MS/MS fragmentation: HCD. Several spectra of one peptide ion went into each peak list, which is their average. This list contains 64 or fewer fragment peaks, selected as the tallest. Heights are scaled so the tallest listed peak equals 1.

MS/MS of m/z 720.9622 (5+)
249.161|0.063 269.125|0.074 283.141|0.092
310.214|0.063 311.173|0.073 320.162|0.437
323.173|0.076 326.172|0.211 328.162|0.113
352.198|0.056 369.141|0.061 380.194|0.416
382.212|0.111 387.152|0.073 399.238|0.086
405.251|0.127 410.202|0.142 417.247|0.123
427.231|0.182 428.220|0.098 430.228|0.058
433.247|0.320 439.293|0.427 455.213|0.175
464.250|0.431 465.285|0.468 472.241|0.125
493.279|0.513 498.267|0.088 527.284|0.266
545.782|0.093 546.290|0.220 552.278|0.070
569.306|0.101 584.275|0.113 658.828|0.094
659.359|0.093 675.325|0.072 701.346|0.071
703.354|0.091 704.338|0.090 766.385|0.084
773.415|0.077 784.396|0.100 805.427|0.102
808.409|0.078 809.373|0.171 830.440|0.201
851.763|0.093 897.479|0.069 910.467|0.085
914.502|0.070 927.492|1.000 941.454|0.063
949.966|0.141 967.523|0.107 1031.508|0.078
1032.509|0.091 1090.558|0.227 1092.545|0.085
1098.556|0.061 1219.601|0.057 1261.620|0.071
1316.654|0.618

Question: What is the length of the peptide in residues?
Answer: 34 amino acid residues.

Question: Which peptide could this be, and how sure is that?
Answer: GGVNVAAGTGISNYINTIPVEEQPEYPGNLELER - 99%

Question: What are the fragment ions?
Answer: 417.247 (y3 +LER); 546.290 (y4 +E); 773.415 (y6 +NL); 830.440 (y7 +G); 927.492 (y8 +P); 464.250 (y8^2); 1090.558 (y9 +Y); 545.782 (y9^2); 1219.601 (y10 +E); 1316.654 (y11 +P); 658.828 (y11^2); 949.966 (y16^2); 328.162 (b4); 427.231 (b5 +V); 498.267 (b6 +A); 569.306 (b7 +A); 784.396 (b10 +GTG); 897.479 (b11 +I); 1098.556 (b13 +SN); 1261.620 (b14 +Y); 399.238 (y3-18); 910.467 (y8-17); 941.454 (y16-17^2); 410.202 (b5-17); 552.278 (b7-17); 766.385 (b10-18); 269.125 (int(PGN)); 310.214 (int(IPV)); 326.172 (int(PVE)); 369.141 (int(EEQ-18)); 382.212 (int(PGNL)); 387.152 (int(EEQ)); 455.213 (int(PVEE))